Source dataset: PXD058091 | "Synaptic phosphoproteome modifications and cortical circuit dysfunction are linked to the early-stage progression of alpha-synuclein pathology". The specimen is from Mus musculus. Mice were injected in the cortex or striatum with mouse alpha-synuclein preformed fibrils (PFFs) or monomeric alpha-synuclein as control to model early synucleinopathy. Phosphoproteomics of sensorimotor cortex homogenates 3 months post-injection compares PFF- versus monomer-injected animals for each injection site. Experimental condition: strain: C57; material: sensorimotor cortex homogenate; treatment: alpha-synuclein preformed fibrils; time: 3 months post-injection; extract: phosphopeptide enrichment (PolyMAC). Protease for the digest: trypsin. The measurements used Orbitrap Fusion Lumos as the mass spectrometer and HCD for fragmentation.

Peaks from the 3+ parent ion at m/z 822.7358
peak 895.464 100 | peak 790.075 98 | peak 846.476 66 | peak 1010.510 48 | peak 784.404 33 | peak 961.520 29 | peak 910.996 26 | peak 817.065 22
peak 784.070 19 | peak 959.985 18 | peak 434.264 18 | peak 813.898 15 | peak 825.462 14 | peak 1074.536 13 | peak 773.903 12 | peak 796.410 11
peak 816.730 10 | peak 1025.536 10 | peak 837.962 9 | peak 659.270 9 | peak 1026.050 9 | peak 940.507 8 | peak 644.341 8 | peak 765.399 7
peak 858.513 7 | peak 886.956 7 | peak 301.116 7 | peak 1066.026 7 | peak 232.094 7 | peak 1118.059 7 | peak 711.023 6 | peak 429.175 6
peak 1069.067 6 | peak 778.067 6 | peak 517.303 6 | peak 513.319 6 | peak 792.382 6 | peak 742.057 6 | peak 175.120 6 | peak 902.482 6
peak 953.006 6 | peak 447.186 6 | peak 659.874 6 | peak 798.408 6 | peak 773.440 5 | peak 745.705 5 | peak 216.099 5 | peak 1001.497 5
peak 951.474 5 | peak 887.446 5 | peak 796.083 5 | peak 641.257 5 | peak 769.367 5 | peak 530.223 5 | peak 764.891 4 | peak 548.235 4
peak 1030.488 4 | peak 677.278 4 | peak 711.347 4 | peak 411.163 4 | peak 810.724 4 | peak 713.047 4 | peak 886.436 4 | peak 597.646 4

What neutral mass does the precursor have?
By the relation M = (m/z − 1.00728) × 3, M is 2465.186 Da.

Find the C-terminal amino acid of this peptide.
That is arginine (R).

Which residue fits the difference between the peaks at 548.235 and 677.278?
Taking the difference yields 129.043, in agreement with glutamate (E), residue mass 129.043.

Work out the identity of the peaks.
175.120 = y_1+ +R, 513.319 = y_4+ +PLQ, 434.264 = y_7++ +PTR, 644.341 = y_10++ +RPS[Phospho], 765.399 = y_12++ +LE, 895.464 = y_14++ +PY, 959.985 = y_15++ +E, 1010.510 = y_16++ +T, 1074.536 = y_17++ +Q, 1118.059 = y_18++ +S, 745.705 = y_18+++, 232.094 = b_3+ +SGS, 447.186 = b_5+ +SQ, 548.235 = b_6+ +T, 677.278 = b_7+ +E, 517.303 = y_9-H3PO4++, 659.874 = y_11-H3PO4++, 846.476 = y_14-H3PO4++, 886.956 = y_14-NH3++, 910.996 = y_15-H3PO4++, 951.474 = y_15-NH3++, 961.520 = y_16-H3PO4++, 1001.497 = y_16-H2O++, 1066.026 = y_17-NH3++, 1069.067 = y_18-H3PO4++, 301.116 = b_4-H2O+, 429.175 = b_5-H2O+, 530.223 = b_6-H2O+, 659.270 = b_7-H2O+, 790.075 = p-H3PO4+++, 816.730 = p-H2O+++, 817.065 = p-NH3+++, 216.099 = internal-SQ

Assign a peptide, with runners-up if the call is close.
{"SGSSQTEPYLERPS[Phospho]PTRPLQR": "near certain"}